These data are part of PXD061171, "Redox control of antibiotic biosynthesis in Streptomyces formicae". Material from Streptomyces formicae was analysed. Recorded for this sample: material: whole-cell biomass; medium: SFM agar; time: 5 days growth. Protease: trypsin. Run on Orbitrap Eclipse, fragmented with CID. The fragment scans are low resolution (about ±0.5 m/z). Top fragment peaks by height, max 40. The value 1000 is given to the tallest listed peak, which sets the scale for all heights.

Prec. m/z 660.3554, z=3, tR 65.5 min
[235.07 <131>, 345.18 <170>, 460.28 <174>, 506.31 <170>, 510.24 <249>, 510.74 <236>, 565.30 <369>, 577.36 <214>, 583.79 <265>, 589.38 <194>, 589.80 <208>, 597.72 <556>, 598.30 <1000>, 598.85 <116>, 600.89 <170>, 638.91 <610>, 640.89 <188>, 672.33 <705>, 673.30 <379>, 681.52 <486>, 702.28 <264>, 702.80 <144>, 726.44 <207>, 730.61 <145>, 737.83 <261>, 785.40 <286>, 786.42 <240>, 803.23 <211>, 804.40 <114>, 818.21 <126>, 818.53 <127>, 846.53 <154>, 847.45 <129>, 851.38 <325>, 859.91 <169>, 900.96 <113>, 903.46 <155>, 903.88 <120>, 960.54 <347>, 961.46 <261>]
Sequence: [TMTpro]-DILAENPHLPDDAVR
Chance of being right: 0.99
Formula: C80[13C]7H140N22[15N]2O28; Calculated monoisotopic mass: 1978.0444 Da; Error: -0.0 ppm; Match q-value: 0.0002; Protein: Uncharacterized protein (KY5_2566, A0A291Q825); Residues: 48-62; Neutral mass: 1978.044 Da
Peak labels: 345.18 y(3), 460.28 y(4), 510.24 y(9)²⁺, 598.30 b(8)²⁺, 672.33 y(6), 673.30 y(6)+i, 702.80 b(10)²⁺, 785.40 y(7), 818.21 b(12)²⁺, 846.53 b(5), 903.46 b(14)²⁺, 960.54 b(6), 961.46 b(6)+i